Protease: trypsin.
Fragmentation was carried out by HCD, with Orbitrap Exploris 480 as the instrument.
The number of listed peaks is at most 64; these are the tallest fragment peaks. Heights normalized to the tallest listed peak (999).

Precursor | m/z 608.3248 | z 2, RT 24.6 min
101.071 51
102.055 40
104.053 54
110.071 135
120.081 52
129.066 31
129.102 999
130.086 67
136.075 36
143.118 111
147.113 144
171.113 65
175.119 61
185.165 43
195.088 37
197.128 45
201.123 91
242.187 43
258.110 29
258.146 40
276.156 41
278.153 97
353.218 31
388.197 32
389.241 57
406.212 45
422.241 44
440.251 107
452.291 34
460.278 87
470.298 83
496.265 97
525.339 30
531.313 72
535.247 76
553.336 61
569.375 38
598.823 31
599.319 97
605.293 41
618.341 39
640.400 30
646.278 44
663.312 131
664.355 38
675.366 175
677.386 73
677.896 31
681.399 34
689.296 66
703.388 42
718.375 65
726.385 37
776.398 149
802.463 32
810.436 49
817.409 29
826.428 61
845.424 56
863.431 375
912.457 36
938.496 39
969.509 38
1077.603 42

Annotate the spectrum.
101.071 (imm(Q)), 102.055 (imm(E)), 104.053 (imm(M)), 129.102 (y1-18), 130.086 (y1-17), 147.113 (y1), 197.128 (a2), 278.153 (y2), 353.218 (b3), 406.212 (y3), 422.241 (b4-18), 440.251 (b4), 496.265 (y8^2+), 525.339 (a5), 553.336 (b5), 599.319 (parent-18^2+), 663.312 (y5), 681.399 (b6), 776.398 (y6), 810.436 (b7), 845.424 (y7-18), 863.431 (y7), 938.496 (b8)

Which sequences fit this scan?
[Gln->pyro-Glu]-QLKSLQEQMK - 99%

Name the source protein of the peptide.
Outer membrane chaperone Skp (OmpH) (Amuc_0405, B2UND1), residues 118 to 127.

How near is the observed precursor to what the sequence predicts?
Expected m/z 608.3237; deviation +1.8 ppm.